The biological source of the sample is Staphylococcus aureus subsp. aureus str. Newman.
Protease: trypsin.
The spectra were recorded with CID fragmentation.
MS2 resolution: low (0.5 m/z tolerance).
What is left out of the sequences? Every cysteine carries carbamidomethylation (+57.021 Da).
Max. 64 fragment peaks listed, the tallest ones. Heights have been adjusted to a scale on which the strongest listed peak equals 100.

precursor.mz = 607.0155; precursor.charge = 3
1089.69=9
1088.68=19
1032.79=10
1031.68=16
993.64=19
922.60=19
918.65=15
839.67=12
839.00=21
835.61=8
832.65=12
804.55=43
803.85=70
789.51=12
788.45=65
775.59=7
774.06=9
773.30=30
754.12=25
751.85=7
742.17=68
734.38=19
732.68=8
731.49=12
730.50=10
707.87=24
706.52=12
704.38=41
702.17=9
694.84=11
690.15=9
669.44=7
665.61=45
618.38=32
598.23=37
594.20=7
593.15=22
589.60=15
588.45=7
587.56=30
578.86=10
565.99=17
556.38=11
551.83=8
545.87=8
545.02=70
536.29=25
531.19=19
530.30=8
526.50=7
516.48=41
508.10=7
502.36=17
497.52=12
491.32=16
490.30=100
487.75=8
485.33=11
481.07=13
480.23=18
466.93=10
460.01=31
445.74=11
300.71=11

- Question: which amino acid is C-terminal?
  R (arginine).

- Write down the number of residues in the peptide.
  17 residues long.

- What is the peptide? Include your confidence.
  AAAVQIHNLLGIQPFAR [99%]

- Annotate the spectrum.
  m/z 490.30: y4
m/z 618.38: y5
m/z 731.49: y6
m/z 788.45: y7
m/z 690.15: y12^2
m/z 754.12: y13^2
m/z 803.85: y14^2
m/z 839.00: y15^2
m/z 918.65: b9
m/z 460.01: b9^2
m/z 1031.68: b10
m/z 516.48: b10^2
m/z 1088.68: b11
m/z 545.02: b11^2
m/z 665.61: b13^2
m/z 526.50: a6
m/z 491.32: y4 iso1
m/z 789.51: y7 iso1
m/z 1032.79: b10 iso1
m/z 1089.69: b11 iso1

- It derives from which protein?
  3-hydroxy-3-methylglutaryl coenzyme A synthase (mvaS, A0A0H3KAI2), residues 87 to 103.

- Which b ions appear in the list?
  b9, b10, b11 and b13.